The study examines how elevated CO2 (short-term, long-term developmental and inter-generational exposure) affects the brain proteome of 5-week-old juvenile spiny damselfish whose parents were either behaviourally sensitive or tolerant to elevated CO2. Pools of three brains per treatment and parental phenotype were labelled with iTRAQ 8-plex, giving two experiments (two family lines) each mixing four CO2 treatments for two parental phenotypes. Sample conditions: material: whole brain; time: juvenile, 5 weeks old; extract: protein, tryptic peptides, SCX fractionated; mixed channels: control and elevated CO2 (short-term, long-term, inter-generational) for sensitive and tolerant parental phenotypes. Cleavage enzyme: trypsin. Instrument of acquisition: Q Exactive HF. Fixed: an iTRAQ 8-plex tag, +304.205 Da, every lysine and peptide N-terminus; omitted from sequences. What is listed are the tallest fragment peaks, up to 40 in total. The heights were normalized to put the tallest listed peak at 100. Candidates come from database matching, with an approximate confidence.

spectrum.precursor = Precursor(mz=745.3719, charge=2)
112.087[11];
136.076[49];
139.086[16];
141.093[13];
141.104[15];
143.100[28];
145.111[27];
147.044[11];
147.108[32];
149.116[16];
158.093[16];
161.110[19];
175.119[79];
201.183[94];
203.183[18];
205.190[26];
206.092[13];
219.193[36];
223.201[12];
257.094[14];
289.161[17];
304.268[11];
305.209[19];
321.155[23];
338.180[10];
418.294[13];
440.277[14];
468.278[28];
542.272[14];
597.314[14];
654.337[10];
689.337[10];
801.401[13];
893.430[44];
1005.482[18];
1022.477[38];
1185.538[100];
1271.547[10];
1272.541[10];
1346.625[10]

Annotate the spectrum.
y1 at 175.119; y2 at 338.180; y4 at 542.272; y5 at 689.337; y7 at 893.430; y8 at 1022.477; b1 at 468.278; b2 at 597.314; b3 at 654.337; b4 at 801.401; b6 at 1005.482; y1-NH3 at 158.093; y2-NH3 at 321.155; a1 at 440.277; R-NH3 immonium at 112.087; Y immonium at 136.076; cleaved tag at 305.209

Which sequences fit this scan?
YEGFFGFYR
Confidence in the match: 0.99

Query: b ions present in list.
b1, b2, b3, b4 and b6.

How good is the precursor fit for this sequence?
From the calculated m/z, 745.3745, an error of -3.5 ppm follows.

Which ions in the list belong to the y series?
y1, y2, y4, y5, y7 and y8.

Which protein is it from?
Solute carrier family 25 member 12 (A0A3Q1G2I8), residues 383 to 391; it is shared, with other genes numbering 2.